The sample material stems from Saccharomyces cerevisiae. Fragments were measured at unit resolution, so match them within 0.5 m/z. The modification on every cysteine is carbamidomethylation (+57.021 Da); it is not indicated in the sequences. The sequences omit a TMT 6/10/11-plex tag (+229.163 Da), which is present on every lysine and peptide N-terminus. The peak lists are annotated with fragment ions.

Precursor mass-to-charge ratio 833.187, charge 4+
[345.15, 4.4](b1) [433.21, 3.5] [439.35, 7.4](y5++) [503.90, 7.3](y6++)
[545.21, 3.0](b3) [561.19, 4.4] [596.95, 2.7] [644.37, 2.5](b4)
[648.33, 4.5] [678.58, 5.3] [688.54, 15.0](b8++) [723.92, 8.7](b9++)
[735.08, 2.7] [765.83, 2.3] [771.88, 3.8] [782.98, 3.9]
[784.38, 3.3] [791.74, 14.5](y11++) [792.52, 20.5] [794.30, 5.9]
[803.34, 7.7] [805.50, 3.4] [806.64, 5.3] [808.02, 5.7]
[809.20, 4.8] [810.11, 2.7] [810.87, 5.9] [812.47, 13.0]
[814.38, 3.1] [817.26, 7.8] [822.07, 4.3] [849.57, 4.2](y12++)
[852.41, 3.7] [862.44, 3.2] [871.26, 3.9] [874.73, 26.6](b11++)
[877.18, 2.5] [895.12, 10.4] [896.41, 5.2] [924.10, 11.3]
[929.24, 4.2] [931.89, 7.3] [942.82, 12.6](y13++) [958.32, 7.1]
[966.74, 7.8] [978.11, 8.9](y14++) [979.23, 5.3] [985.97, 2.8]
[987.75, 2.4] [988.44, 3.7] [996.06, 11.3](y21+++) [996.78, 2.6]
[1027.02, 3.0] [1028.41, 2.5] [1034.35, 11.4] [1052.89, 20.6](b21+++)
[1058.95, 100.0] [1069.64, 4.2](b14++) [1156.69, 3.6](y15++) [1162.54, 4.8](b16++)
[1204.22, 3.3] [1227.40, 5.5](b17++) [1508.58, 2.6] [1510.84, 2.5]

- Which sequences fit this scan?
  DLSVTCIKAWDNLYGEECGQKR
Certainty: very strong

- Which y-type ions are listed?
  y5, y6, y11, y12, y13, y14, y15 and y21.

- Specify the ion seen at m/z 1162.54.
  The signal at m/z 1162.54 is annotated b16++: the first 16 residues (DLSVTCIKAWDNLYGE), charge 2+.

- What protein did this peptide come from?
  tRNA (guanine(26)-N(2))-dimethyltransferase, mitochondrial (TRM1, P15565), residues 71 to 92.

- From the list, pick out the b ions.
  b1, b3, b4, b8, b9, b11, b14, b16, b17 and b21.